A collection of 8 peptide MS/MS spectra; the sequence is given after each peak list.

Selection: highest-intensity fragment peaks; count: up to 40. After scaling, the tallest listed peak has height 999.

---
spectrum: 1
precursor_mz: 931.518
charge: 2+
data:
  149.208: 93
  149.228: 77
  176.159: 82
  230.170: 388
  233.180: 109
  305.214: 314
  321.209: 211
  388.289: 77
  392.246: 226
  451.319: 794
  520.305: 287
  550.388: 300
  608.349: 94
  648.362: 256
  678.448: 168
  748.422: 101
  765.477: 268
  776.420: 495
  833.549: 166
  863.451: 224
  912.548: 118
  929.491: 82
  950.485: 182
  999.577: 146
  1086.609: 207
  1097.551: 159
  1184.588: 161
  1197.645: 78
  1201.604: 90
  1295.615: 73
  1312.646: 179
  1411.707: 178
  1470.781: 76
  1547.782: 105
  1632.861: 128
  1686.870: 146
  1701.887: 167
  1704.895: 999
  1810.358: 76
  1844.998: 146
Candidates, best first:
- [TMTpro]-SQQQSSFSQVK[TMTpro] [99%]
Explained peaks: whole tag (305.21); b1 (392.25); y1 (451.32); b2 (520.31); y2 (550.39); b3 (648.36); y3 (678.45); a4 (748.42); y4 (765.48); b4 (776.42); b5 (863.45); y5 (912.55); b6 (950.49); y6 (999.58); y7 (1086.61); b7 (1097.55); b8 (1184.59); y8-NH3 (1197.65); b9-NH3 (1295.62); b9 (1312.65); b10 (1411.71); y10 (1470.78)

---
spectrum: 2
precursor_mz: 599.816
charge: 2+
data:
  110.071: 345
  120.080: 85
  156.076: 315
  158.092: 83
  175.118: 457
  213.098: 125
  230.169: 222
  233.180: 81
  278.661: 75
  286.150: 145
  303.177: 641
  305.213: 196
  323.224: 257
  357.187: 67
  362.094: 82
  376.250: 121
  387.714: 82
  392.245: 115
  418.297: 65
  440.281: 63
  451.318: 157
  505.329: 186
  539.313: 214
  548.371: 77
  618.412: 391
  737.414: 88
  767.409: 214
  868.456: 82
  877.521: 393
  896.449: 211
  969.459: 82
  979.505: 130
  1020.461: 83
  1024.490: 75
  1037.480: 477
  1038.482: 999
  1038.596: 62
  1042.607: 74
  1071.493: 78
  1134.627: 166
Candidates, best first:
- [+304.2071]-SLLC[+45.9877]EQR [90%]
Explained peaks: y1-NH3 (158.09); y1 (175.12); y2-NH3 (286.15); y2 (303.18); whole tag (305.21); b1 (392.25); b2 (505.33); b3 (618.41); b4 (767.41); a5 (868.46); b5 (896.45)

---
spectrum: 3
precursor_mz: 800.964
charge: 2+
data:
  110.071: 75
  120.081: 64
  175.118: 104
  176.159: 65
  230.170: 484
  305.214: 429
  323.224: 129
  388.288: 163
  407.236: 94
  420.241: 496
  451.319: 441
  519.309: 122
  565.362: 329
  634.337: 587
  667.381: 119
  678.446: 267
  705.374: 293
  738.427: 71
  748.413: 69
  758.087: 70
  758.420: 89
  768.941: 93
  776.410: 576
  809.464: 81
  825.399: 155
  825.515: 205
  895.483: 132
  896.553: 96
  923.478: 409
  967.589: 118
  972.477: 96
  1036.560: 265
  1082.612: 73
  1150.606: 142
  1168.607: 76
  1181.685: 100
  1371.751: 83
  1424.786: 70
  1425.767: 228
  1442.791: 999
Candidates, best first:
- [TMTpro]-DVDAAFLNK[TMTpro] [99%]
Explained peaks: immonium F (120.08); whole tag (305.21); b1 (420.24); y1 (451.32); b2 (519.31); y2 (565.36); b3 (634.34); y3 (678.45); b4 (705.37); a5 (748.41); b5 (776.41); y4 (825.52); a6 (895.48); y5 (896.55); b6 (923.48); y6 (967.59); b7 (1036.56); y7 (1082.61); b8 (1150.61); y8 (1181.69)

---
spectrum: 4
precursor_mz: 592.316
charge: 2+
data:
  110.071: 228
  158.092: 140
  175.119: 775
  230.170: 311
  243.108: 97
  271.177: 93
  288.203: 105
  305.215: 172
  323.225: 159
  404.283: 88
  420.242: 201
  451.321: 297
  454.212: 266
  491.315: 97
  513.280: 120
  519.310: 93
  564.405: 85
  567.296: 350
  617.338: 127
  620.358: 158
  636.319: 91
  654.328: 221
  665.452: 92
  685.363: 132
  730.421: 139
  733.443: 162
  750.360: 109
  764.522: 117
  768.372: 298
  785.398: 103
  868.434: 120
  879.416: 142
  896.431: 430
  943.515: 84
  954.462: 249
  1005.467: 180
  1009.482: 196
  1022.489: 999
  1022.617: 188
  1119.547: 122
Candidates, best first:
- [+304.2071]-C[+45.9877]ISNQIR [90%]
Explained peaks: y1-NH3 (158.09); y1 (175.12); int. NQ (243.11); y2-NH3 (271.18); y2 (288.20); whole tag (305.22); b1 (454.21); y4-NH3 (513.28); b2 (567.30); y5 (617.34); b3-H2O (636.32); b3 (654.33); y6 (730.42); b4-H2O (750.36); b4 (768.37); a5 (868.43); b5 (896.43)

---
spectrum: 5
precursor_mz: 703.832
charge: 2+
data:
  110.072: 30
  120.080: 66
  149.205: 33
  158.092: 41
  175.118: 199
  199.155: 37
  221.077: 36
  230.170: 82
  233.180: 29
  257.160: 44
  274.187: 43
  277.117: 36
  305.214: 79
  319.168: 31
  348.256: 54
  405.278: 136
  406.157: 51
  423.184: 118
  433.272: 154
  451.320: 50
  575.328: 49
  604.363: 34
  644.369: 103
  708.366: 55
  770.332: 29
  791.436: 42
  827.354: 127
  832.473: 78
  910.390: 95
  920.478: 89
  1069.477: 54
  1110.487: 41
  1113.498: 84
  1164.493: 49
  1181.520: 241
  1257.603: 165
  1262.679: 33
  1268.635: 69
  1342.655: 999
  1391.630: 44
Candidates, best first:
- [+304.2071]-QM[+15.9949]GAFEC[+45.9877]VR [90%]
Explained peaks: immonium F (120.08); y1-NH3 (158.09); y1 (175.12); y2-NH3 (257.16); y2 (274.19); whole tag (305.21); a1 (405.28); y3-NH3 (406.16); y3 (423.18); b1 (433.27); b4-CH4SO (644.37); b4 (708.37); y6 (770.33); b5-CH4SO (791.44); y7 (827.35); y8-CH4SO (910.39); b6-CH4SO (920.48); b7-CH4SO (1069.48)

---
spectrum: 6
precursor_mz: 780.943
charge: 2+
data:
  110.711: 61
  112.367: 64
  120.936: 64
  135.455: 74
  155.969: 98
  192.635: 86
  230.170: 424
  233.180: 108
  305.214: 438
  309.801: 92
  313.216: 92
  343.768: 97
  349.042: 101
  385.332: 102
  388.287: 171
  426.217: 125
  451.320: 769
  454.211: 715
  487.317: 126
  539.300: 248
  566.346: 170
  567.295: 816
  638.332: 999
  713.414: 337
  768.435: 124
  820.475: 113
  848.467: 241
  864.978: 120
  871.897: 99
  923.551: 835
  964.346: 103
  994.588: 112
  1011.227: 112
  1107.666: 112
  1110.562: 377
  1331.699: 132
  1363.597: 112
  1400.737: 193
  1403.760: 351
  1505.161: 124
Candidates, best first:
- [+304.2071]-C[+45.9877]IAPIFDK[+304.2071] [90%]
Explained peaks: whole tag (305.21); a1 (426.22); y1 (451.32); b1 (454.21); a2 (539.30); y2 (566.35); b2 (567.30); b3 (638.33); y3 (713.41); a5 (820.48); b5 (848.47); y5 (923.55); y6 (994.59); y7 (1107.67); b7 (1110.56)

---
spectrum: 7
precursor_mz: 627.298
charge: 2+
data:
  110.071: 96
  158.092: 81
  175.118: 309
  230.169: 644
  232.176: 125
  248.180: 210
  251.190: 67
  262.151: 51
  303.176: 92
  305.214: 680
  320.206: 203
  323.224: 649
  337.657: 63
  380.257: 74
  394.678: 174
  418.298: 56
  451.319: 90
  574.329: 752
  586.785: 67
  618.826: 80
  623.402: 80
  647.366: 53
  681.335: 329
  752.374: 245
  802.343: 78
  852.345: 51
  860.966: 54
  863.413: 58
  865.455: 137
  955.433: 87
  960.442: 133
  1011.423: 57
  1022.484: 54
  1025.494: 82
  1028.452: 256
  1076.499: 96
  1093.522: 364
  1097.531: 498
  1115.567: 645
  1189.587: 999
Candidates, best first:
- [+304.2071]-M[+15.9949]C[+45.9877]HNINR [90%]
Explained peaks: immonium H (110.07); y1-NH3 (158.09); y1 (175.12); whole tag (305.21); y6 (802.34); b4 (852.35)

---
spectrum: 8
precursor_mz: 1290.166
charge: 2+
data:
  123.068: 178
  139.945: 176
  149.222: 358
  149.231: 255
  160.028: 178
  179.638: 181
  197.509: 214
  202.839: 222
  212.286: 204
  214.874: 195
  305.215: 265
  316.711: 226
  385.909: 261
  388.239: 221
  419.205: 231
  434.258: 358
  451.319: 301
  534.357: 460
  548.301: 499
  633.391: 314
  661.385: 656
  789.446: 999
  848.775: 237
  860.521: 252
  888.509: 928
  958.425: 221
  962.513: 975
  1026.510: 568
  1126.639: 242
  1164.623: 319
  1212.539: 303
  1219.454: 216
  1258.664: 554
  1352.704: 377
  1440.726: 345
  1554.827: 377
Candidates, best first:
- [TMTpro]-ENIQVFEFELPSEDM[Oxidation]K[TMTpro] [99%]
Explained peaks: whole tag (305.22); b1 (434.26); y1 (451.32); y2-CH4SO (534.36); b2 (548.30); a3 (633.39); b3 (661.39); b4 (789.45); a5 (860.52); b5 (888.51); y6-CH4SO (962.51); y6 (1026.51); b7 (1164.62); b9 (1440.73)

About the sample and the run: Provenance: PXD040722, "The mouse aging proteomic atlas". This one is from Mus musculus. Protease: trypsin. The mass spectrometer was Orbitrap Fusion Lumos.